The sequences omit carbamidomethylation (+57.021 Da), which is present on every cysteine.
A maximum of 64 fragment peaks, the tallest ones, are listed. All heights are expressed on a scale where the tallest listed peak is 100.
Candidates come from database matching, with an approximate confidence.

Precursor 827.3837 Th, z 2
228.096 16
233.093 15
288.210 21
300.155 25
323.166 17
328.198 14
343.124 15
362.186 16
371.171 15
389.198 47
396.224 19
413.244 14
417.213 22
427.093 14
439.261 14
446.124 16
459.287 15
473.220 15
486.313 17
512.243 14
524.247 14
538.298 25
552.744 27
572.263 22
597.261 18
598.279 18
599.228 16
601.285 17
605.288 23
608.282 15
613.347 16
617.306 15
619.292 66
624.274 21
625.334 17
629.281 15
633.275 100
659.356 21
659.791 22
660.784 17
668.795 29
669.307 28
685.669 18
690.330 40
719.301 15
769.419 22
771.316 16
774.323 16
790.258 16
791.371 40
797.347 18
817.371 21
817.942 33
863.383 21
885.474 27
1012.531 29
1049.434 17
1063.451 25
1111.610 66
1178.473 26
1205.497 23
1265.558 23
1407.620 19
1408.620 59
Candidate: MTIICATSGDTGGAAVE (0.50)
Measured neutral mass: 1652.753 Da
Annotated peaks:
619.292	b5
389.198	y4
791.371	b7
690.330	b6
300.155	y3-H2O
1265.558	b13
863.383	y10
1407.620	b15
601.285	b5-H2O
233.093	b2

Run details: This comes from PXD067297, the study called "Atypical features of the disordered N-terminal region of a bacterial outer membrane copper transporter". Sample species: Caulobacter vibrioides NA1000. Experimental condition: strain: NA1000; medium: PYE. enzyme=trypsin. The instrument was timsTOF Pro.